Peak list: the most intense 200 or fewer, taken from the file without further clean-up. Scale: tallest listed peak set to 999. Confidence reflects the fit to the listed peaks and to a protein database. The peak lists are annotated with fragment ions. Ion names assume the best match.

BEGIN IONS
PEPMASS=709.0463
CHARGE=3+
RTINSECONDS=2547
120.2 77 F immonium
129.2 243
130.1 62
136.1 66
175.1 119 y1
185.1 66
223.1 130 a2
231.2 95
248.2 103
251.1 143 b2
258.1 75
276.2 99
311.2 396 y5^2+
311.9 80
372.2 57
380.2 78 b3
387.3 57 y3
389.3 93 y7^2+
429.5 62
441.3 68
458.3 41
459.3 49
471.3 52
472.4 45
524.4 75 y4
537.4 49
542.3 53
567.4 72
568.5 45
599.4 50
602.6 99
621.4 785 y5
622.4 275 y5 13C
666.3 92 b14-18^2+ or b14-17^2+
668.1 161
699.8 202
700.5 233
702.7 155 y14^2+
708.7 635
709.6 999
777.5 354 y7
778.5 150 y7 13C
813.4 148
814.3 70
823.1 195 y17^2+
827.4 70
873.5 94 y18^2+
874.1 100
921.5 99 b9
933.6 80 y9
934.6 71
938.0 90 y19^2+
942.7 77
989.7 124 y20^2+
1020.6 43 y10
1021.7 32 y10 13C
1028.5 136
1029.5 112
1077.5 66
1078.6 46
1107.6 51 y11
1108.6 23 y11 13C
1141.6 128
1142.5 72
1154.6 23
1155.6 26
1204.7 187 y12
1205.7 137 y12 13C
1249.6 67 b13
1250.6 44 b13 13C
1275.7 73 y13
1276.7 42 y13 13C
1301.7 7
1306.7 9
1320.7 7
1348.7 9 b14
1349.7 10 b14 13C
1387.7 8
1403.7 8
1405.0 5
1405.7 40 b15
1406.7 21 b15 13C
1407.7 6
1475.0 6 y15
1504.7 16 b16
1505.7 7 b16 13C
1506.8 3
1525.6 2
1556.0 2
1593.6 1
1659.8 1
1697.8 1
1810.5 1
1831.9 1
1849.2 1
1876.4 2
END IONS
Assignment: FCETGLAKAPSSGVGVPHVLR (near certain)
Molecular formula: C94H153N27O27S
Calculated monoisotopic mass: 2124.1150 Da
Explained intensity: 47%
Bond coverage: 18 of 20
Measured neutral mass: 2124.117 Da
Residues the ladder does not order: G5-L6, V19-L20

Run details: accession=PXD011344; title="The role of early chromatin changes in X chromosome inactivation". The sample material stems from Mus musculus. Sample details: strain: TX1072 female embryonic stem cell line or derived clone; material: embryonic stem cell nuclear extract; extract: anti-FLAG immunoprecipitation, on-bead digest. Proteins were cut into peptides with trypsin. Acquired on Orbitrap Fusion with HCD. Expect fragment mass errors of up to 0.5 m/z.